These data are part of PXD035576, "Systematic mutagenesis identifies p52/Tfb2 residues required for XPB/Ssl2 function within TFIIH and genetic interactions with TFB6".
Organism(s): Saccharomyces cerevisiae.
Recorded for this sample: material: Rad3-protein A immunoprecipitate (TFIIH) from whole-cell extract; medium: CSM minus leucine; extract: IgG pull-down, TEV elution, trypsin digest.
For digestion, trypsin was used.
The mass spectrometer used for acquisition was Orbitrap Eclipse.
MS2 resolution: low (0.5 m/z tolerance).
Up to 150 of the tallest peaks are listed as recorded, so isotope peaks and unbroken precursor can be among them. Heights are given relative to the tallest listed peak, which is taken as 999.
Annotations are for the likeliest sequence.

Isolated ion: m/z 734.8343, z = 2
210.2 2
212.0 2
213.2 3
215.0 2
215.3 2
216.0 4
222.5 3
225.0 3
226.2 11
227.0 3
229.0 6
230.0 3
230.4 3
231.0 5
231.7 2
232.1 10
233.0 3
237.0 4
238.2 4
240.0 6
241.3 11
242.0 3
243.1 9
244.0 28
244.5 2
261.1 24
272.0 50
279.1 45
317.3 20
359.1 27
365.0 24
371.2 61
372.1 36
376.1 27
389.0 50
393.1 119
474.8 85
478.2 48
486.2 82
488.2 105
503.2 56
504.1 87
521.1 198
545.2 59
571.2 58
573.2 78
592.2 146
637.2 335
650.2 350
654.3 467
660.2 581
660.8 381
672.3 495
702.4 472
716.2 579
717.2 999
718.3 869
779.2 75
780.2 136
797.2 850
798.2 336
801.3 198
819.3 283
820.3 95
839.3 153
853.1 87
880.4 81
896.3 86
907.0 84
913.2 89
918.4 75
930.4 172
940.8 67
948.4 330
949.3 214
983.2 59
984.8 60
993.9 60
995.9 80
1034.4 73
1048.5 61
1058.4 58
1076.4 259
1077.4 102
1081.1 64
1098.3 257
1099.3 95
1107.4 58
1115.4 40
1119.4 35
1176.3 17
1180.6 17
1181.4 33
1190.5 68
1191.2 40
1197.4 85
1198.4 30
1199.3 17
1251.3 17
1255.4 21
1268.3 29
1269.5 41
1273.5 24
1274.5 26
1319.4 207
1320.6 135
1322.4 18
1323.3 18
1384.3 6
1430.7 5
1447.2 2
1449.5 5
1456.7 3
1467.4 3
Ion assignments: 244.0 -> a3, 261.1 -> y2-H2O, 272.0 -> b3, 279.1 -> y2, 371.2 -> b4, 376.1 -> y3-NH3, 393.1 -> y3, 486.2 -> b5, 503.2 -> y4-H2O, 504.1 -> y4-NH3, 521.1 -> y4, 545.2 -> a6, 573.2 -> b6, 650.2 -> y5, 654.3 -> b7-H2O, 672.3 -> b7, 779.2 -> y6-H2O, 780.2 -> y6-NH3, 797.2 -> y6, 798.2 -> y6 M+1, 801.3 -> b8-H2O, 819.3 -> b8, 820.3 -> b8 M+1, 896.3 -> y7, 930.4 -> b9-H2O, 948.4 -> b9, 949.3 -> b9 M+1, 983.2 -> y8, 1058.4 -> b10-H2O, 1076.4 -> b10, 1077.4 -> b10 M+1, 1098.3 -> y9, 1099.3 -> y9 M+1, 1190.5 -> b11, 1197.4 -> y10, 1198.4 -> y10 M+1, 1268.3 -> y11, 1319.4 -> b12, 1320.6 -> b12 M+1
Plausible peptides:
* TVAVDSVFEQNEM | high
Modified residues: none | Chemical formula: C62H97N15O24S | Calculated monoisotopic mass: 1467.6552 Da | Precursor error: -0.8 ppm | Share of listed intensity explained: 50% | Bonds covered: 11 of 12 | Source protein: Large ribosomal subunit protein uL3 (RPL3, P14126) | Taxon: Saccharomyces cerevisiae | Residues whose order the peaks leave open: T1-V2